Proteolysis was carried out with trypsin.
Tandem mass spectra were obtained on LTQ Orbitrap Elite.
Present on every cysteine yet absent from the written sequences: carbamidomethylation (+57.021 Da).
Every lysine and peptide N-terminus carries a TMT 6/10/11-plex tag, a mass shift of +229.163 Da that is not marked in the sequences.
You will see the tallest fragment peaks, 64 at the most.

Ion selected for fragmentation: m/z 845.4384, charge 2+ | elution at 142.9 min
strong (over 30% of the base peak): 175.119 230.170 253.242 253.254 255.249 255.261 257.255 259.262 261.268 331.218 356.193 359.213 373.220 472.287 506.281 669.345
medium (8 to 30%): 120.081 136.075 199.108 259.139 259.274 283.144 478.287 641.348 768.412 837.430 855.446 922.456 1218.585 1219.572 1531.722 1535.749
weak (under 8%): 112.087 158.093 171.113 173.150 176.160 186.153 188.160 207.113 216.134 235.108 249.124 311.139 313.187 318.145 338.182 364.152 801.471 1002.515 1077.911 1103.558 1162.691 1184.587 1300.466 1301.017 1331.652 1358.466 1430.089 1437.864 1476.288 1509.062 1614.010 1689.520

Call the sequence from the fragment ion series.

Precursor: m/z 845.4384; charge: 2+; neutral mass: 1688.862 Da.

y series (read from the C-terminus; start 19.018, water plus a proton):
y1 175.119: +156.101 = R
y3 373.220: +198.101 = a gap consistent with P + T
y4 472.287: +99.067 = V
y ion 922.456: +450.169 = a gap of unknown composition
y ion 1184.587: +262.131 = a gap consistent with V + Y
y ion 1331.652: +147.065 = F
Gap between the last y ion and the whole peptide (MH+): 358.22 = E with the terminal +229.16

b series read N-terminus first; origin at a proton (1.007):
b1 359.213: +358.206 = E with the terminal +229.16
b2 506.281: +147.068 = F
b3 669.345: +163.064 = Y
b4 768.412: +99.067 = V
b5 855.446: +87.034 = S
b6 1002.515: +147.069 = F
b7 1103.558: +101.043 = T
b8 1218.585: +115.027 = D

Reading, N- to C-terminus: EFYVSFTDV[198.101 Da]R (unresolved stretches are given as masses).

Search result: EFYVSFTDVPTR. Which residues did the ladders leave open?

198.101 = PT (calculated 198.100)
Whole peptide: calculated 1688.861 Da, measured 1688.862.

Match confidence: near certain, 99%
Annotated peaks: [(112.087, "imm. R-NH3"), (120.081, "imm. F"), (136.075, "imm. Y"), (158.093, "y1-NH3+"), (171.113, "internal PT-CO"), (175.119, "y1+"), (199.108, "internal PT"), (207.113, "internal SF-CO"), (230.170, "cleaved tag"), (235.108, "internal SF"), (249.124, "internal FT"), (259.139, "y2-NH3+"), (283.144, "internal FY-CO"), (311.139, "internal FY"), (331.218, "a1+"), (356.193, "y3-NH3+"), (359.213, "b1+"), (364.152, "internal FTD"), (373.220, "y3+"), (472.287, "y4+"), (478.287, "a2+"), (506.281, "b2+"), (641.348, "a3+"), (669.345, "b3+"), (768.412, "b4+"), (837.430, "b5-H2O+"), (855.446, "b5+"), (922.456, "y8+"), (1002.515, "b6+"), (1103.558, "b7+"), (1184.587, "y10+"), (1218.585, "b8+"), (1331.652, "y11+")]